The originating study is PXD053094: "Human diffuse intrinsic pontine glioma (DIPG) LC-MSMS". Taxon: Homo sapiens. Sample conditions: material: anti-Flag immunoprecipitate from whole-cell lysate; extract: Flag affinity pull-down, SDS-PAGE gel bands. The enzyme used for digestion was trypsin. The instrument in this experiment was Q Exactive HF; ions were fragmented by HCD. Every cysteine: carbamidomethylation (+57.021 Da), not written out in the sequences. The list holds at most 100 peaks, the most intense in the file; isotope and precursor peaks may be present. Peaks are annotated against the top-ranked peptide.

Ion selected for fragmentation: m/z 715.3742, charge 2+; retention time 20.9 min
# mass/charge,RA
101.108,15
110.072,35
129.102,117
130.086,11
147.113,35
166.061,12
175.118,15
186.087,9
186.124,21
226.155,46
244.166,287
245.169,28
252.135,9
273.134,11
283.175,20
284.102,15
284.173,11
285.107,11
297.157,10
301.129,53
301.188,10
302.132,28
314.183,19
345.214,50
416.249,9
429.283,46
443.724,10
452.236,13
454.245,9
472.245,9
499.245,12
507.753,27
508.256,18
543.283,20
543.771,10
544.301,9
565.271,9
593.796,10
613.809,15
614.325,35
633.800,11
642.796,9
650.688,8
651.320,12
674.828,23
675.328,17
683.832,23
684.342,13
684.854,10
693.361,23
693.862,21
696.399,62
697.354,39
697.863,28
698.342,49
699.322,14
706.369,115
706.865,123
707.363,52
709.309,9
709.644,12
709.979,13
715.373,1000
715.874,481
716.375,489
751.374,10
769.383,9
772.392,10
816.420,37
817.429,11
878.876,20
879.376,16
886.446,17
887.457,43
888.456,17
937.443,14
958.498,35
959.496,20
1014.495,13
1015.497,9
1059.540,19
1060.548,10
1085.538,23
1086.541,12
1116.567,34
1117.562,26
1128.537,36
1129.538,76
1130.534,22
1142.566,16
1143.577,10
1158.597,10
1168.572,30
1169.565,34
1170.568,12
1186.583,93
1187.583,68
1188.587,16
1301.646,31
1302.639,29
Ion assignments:
* 147.113 = y1 +K
* 244.166 = y2 +P
* 345.214 = y3 +T
* 416.249 = y4 +A
* 816.420 = y8
* 887.457 = y9 +A
* 958.498 = y10 +A
* 1059.540 = y11 +T
* 1116.567 = y12 +G
* 1301.646 = y14 +GQ
* 651.320 = y14^2
* 186.124 = b2 +KG
* 314.183 = b3 +Q
* 472.245 = b5 +GT
* 543.283 = b6 +A
* 614.325 = b7 +A
* 772.392 = b9 +TG
* 886.446 = b10 +N
* 443.724 = b10^2
* 1014.495 = b11 +Q
* 507.753 = b11^2
* 1085.538 = b12 +A
* 1186.583 = b13 +T
* 593.796 = b13^2
* 129.102 = y1-H2O
* 130.086 = y1-NH3
* 226.155 = y2-H2O
* 613.809 = y13-H2O^2
* 297.157 = b3-NH3
* 454.245 = b5-H2O
* 697.354 = b8-H2O
* 698.342 = b8-NH3
* 499.245 = b11-NH3^2
* 1168.572 = b13-H2O
* 1169.565 = b13-NH3
* 633.800 = b14-NH3^2
* 101.108 = a1
* 706.369 = p-H2O^2
* 706.865 = p-NH3^2
* 715.373 = p^2
* 186.087 = int(GQ)
* 245.169 = y2+i
* 508.256 = b11^2+i
* 707.363 = p-NH3^2+i
* 715.874 = p^2+i
* 716.375 = p^2+2i
* 817.429 = y8+i
* 888.456 = y9+i
* 959.496 = y10+i
* 1015.497 = b11+i
* 1060.548 = y11+i
* 1086.541 = b12+i
* 1117.562 = y12+i
* 1170.568 = b13-NH3+i
* 1187.583 = b13+i
* 1188.587 = b13+2i
* 1302.639 = y14+i
Best hit: KGQGTAATGNQATPK (99%)
Modified residues: none | Calculated monoisotopic mass: 1428.7321 Da | Mass error: +1.2 ppm | Explained intensity: 82% | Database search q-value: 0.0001 | Protein: FK506-binding protein 15 (FKBP15, Q5T1M5) | Species: Homo sapiens | Measured neutral mass: 1428.734 Da | Residues whose order the peaks leave open: T8-G9